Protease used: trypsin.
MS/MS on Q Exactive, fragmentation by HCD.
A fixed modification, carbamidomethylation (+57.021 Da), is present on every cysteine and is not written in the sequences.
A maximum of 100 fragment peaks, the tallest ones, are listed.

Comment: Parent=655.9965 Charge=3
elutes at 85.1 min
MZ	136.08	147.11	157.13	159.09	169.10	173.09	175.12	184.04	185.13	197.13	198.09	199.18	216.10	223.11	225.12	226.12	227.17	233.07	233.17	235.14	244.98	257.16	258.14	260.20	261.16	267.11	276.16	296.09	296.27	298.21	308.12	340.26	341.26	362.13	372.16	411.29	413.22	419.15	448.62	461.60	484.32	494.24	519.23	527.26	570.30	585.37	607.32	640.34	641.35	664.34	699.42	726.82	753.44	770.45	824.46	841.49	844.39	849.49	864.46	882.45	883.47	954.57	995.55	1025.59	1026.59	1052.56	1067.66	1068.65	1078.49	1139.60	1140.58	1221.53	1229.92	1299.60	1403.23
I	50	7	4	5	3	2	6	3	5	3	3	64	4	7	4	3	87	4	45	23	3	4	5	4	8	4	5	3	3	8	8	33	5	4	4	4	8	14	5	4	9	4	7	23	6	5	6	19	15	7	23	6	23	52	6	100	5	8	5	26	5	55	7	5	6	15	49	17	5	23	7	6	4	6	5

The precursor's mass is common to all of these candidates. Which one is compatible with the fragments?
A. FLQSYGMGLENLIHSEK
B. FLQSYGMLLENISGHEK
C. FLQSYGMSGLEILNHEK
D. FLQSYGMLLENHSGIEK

Final answer: C, FLQSYGMSGLEILNHEK. Looking at matched b and y ions, we get 6 for A, 7 for B, 13 for C and 6 for D.

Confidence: 0.99
What each peak is: immonium Y at 136.08 | y1 at 147.11 | a2 at 233.17 | y2-H2O at 258.14 | b2 at 261.16 | y2 at 276.16 | internal-SYG at 308.12 | y3 at 413.22 | internal-LNHE at 494.24 | y4 at 527.26 | y10^2+ at 570.30 | y5 at 640.34 | y12^2+ at 664.34 | y6 at 753.44 | y15-H2O^2+ at 844.39 | y7-H2O at 864.46 | y7 at 882.45 | y8 at 995.55 | y9 at 1052.56 | y10 at 1139.60